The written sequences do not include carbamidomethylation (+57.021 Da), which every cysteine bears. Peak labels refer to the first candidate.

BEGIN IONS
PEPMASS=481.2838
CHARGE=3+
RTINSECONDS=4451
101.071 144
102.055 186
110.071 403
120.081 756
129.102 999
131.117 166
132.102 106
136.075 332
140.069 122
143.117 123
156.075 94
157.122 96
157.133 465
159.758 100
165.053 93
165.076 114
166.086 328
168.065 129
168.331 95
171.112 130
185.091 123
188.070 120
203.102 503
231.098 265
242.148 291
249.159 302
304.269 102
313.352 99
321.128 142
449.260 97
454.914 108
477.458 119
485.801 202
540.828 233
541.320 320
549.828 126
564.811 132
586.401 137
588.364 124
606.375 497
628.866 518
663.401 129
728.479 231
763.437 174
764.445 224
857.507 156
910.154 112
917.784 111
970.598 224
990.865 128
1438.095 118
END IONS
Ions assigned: 203.10 a2, 606.38 y11^2+, 541.32 y10-17^2+, 231.10 b2, 540.83 y10-18^2+, 728.48 y7, 970.60 y9, 485.80 y9^2+, 102.06 immonium E, 857.51 y8, 101.07 immonium Q, 586.40 y5, 549.83 y10^2+, 132.10 y1
ID: TELQLEAAKRGIL
Confidence: 0.99
Formula: C63H112N18O20; Precursor mass error: -0.3 ppm; Matched intensity: 30%; Backbone bonds with an ion: 7 of 12; Protein: RNA-binding protein 26 (RBM26, Q5T8P6); Location: 839-851; Measured neutral mass: 1440.830 Da; Residues the ladder does not order: T1-E2, K9-I12

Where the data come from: The sample was obtained from Homo sapiens. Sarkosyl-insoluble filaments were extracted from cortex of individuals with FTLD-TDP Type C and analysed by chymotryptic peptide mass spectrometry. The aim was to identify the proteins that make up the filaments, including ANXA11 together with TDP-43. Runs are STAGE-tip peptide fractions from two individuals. Recorded for this sample: material: prefrontal cortex, sarkosyl-insoluble filament extract; clinical group: FTLD-TDP type C; extract: sarkosyl-insoluble, chymotrypsin digest; fraction: 5. Enzymatic digestion was performed using chymotrypsin. Fragmentation by HCD; spectra measured on Q Exactive Plus.